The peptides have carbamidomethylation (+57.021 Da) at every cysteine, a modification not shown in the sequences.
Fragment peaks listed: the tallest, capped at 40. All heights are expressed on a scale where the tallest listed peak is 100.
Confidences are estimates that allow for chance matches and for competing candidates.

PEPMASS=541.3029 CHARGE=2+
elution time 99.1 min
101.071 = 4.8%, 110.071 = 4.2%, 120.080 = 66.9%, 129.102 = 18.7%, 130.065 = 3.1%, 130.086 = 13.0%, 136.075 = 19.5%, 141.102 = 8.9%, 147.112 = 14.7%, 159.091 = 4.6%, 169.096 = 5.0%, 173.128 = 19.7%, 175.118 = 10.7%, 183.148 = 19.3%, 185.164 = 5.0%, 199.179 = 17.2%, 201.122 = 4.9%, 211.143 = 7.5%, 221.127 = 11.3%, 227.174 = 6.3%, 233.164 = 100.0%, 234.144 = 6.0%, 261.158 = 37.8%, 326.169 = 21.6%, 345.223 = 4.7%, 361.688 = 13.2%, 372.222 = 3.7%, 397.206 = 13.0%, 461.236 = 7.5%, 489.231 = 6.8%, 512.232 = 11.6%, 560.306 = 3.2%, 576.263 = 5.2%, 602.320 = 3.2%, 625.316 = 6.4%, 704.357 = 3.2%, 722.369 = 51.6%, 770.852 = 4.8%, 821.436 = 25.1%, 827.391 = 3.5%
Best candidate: FIVPLDYSK, 90%
Molecular formula: C53H80N10O14
Mass error: +5.3 ppm
Share of listed intensity explained: 77%
Bond coverage: 7 of 8
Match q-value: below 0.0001
Measured neutral mass: 1080.591 Da
Fragment ions: 147.112 y1, 234.144 y2, 397.206 y3, 512.232 y4, 625.316 y5, 722.369 y6, 361.688 y6++, 821.436 y7, 261.158 b2, 129.102 y1-H2O, 130.086 y1-NH3, 704.357 y6-H2O, 233.164 a2, 183.148 int(PL-CO), 211.143 int(PL), 326.169 int(PLD), 489.231 int(PLDY), 576.263 int(PLDYS), 120.080 imm F, 136.075 imm Y

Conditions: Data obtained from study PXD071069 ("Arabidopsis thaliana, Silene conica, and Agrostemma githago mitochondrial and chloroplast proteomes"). Recorded for this sample: organism: Arabidopsis thaliana; strain: Col-0; material: purified chloroplasts from rosette leaves; time: about 9 weeks after sowing; medium: potting mix, short day (10 h light); extract: PreOmics iST lysis, S-trap tryptic digest. Proteins were proteolysed with trypsin. Acquired on Q Exactive HF with HCD.